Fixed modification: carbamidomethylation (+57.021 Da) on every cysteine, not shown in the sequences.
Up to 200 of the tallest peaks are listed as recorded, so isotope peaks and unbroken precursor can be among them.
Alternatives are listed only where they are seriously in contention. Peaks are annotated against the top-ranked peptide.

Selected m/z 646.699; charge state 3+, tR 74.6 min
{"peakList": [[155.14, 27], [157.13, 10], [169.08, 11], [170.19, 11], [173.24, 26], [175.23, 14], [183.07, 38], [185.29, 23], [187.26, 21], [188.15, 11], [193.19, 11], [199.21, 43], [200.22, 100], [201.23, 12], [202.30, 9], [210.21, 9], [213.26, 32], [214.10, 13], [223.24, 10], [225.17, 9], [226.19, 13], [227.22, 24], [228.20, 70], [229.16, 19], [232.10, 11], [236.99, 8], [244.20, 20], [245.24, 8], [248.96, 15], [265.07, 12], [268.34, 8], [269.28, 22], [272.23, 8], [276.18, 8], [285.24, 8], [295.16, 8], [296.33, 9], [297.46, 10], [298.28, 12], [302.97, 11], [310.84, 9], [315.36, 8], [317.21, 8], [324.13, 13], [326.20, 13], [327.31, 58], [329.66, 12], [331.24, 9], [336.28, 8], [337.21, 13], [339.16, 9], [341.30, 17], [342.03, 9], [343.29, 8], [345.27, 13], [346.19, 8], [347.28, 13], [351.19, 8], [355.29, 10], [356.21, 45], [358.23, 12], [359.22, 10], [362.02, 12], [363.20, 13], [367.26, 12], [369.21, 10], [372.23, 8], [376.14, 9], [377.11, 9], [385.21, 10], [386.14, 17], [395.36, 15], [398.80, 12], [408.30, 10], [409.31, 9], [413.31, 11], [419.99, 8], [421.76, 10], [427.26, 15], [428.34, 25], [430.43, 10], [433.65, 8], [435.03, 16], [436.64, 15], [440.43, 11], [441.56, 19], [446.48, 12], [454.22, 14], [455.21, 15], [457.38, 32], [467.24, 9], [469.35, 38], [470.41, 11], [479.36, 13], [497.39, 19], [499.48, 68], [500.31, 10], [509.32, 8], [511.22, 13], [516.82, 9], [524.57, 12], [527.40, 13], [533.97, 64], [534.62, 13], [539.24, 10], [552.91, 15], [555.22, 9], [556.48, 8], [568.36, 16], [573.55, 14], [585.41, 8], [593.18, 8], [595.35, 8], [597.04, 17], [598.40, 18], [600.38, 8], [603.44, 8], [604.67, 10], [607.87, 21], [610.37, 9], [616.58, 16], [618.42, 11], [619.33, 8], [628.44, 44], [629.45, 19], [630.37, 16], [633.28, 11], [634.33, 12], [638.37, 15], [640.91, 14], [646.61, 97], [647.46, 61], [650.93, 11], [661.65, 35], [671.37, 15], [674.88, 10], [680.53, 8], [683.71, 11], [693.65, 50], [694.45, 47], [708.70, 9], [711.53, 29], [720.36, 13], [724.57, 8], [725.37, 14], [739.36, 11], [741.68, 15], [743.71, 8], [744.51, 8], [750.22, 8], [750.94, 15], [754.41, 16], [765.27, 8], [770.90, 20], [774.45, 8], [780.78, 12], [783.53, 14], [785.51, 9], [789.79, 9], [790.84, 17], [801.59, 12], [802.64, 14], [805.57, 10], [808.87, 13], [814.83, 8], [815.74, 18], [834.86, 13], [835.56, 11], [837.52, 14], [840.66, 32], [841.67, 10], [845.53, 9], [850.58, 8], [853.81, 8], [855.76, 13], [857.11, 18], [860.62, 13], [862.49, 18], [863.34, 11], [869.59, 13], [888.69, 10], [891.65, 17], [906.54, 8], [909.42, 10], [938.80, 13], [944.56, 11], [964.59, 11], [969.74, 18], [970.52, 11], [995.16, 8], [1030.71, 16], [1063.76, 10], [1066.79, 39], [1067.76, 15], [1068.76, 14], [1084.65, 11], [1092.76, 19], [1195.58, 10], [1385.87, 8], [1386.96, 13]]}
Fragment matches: 200.22 a2, 228.20 b2, 244.20 y2, 327.31 b3, 457.38 y4, 556.48 y5, 616.58 y11 2+, 671.37 y6, 693.65 y13 2+, 750.22 y14 2+, 1385.87 y13
Top hit: NIVILPGVTM(ox)NVDVGRPK
How sure: almost certain, 98%
Mods: oxidation on M10
Chemical formula: C85H148N24O25S
Theoretical neutral mass: 1937.0768 Da
Cleavages seen: 9 of 17
Protein: Lon protease (lon, Q9RSZ5)
Residues: 12-29
Organism: Deinococcus radiodurans
Precursor neutral mass: 1937.075 Da
Order taken from the database: N1-I2, P6-G7, V8-V12, G15-R16, P17-K18

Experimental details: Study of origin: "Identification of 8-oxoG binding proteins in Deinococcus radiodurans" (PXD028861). The specimen is from Deinococcus radiodurans R1 = ATCC 13939 = DSM 20539. Enzyme used for proteolysis: trypsin. The experiment used HCD for fragmentation. Expect fragment mass errors of up to 0.5 m/z.